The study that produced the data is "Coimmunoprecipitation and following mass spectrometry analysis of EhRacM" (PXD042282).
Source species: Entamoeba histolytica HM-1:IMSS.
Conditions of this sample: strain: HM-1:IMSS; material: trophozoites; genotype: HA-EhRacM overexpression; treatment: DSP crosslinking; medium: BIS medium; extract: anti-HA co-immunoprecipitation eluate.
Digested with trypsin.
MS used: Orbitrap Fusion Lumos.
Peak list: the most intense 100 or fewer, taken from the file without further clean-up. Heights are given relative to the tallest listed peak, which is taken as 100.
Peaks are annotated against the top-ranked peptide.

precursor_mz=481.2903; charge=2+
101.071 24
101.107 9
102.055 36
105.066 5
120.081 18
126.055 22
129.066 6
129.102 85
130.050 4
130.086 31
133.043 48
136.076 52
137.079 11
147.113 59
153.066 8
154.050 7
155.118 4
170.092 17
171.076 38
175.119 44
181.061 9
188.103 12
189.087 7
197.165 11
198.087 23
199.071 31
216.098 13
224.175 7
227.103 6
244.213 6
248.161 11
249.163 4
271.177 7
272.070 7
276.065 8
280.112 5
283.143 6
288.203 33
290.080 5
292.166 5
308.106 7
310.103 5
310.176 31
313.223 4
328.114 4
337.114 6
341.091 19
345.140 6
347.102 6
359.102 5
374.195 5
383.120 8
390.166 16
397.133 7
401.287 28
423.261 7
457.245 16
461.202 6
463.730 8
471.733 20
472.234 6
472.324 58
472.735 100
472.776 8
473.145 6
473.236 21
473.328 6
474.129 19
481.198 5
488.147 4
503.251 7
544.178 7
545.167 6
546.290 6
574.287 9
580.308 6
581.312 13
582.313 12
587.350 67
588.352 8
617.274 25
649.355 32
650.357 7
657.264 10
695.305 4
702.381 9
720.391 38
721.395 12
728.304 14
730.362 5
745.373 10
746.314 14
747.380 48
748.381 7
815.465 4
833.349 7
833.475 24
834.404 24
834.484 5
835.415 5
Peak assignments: y1+ +K = 147.11, y3+ +YI = 423.26, y5+ +PE = 649.36, y6+ +A = 720.39, y7+ +L = 833.48, b3+ +KLA = 313.22, b6+ +PEY = 702.38, b7+ +I = 815.47, y1-H2O+ = 129.10, y1-NH3+ = 130.09, b2-H2O+ = 224.18, a1+ = 101.11, p-NH3++ = 472.78, imm(E) = 102.06, imm(Y) = 136.08, imm(Y) iso1 = 137.08, y5+ iso1 = 650.36, y6+ iso1 = 721.40, y7+ iso1 = 834.48
Sequences that fit:
1) KLAPEYIK 0.99
Modifications: none
Formula: C46H76N10O12
Matched intensity: 27%
Cleavages seen: 6 of 7
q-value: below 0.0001
Taxon: Entamoeba histolytica
Probable co-eluting peptide: QSC(+57.02)DALIR (2+), giving y1+ = 175.12, b2+ = 216.10, y2+ = 288.20, y3+ = 401.29, y4+ = 472.32, y5+ = 587.35, y6+ = 747.38